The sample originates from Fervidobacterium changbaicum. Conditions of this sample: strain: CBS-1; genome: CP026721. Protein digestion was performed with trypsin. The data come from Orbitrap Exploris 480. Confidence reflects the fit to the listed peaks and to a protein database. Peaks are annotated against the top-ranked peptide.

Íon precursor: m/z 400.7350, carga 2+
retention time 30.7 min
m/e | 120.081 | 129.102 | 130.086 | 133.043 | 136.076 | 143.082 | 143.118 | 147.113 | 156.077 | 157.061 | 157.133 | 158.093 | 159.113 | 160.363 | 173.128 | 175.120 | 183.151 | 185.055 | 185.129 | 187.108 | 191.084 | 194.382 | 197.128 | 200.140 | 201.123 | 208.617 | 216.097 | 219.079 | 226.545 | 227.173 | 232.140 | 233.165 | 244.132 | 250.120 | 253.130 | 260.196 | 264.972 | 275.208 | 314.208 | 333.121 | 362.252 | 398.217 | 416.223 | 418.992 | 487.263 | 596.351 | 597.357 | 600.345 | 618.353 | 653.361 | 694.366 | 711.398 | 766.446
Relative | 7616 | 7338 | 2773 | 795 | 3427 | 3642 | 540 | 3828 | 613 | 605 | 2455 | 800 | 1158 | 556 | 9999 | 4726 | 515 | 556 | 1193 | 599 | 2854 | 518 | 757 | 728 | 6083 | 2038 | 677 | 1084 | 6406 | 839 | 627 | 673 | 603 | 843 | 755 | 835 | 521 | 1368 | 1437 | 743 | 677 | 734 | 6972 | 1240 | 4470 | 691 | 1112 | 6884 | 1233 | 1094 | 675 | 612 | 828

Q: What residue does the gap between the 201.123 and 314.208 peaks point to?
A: A difference of 113.085 is observed; it matches leucine or isoleucine (L/I), residue mass 113.084.

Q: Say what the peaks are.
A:
157.133	internal LA-CO
158.093	y1-NH3
173.128	a2
175.120	y1
185.129	internal LA
201.123	b2
208.617	y4^2+
227.173	internal LL
232.140	y2
244.132	y5^2+
314.208	b3
398.217	y4-H2O
416.223	y4
487.263	y5
600.345	y6

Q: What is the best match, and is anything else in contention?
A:
1. SLLAPSGR (probable, 95%)

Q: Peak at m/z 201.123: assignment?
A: The m/z 201.123 peak is b2, meaning the first 2 residues (SL), charge 1+.